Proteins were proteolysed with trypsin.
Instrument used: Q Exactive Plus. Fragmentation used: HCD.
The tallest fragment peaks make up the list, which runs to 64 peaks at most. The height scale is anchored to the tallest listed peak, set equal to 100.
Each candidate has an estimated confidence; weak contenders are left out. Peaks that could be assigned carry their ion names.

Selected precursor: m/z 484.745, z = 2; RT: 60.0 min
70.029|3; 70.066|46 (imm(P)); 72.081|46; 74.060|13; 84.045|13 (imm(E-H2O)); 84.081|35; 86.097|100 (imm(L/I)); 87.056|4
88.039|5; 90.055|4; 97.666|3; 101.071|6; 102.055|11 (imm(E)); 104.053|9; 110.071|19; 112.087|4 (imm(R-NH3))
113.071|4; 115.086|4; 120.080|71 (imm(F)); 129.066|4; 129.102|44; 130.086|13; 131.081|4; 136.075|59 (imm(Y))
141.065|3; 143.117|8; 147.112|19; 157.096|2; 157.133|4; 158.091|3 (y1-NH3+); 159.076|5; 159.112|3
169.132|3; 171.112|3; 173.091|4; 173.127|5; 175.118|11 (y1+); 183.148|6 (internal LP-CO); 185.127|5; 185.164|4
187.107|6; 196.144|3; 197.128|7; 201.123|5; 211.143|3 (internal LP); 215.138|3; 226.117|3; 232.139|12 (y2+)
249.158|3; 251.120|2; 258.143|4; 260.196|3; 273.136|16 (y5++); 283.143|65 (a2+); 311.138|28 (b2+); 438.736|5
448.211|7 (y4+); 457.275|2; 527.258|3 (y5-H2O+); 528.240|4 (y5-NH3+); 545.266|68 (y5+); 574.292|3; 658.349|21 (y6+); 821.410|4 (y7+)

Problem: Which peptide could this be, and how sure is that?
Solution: FYLPSEGR
Chance of being right: 99%

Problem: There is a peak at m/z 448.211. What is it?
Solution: The m/z 448.211 peak is y4+, meaning the last 4 residues (SEGR), charge 1+.

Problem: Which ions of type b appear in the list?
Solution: b2.

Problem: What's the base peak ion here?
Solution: It is imm(L/I) at m/z 86.097: the immonium ion of leucine or isoleucine.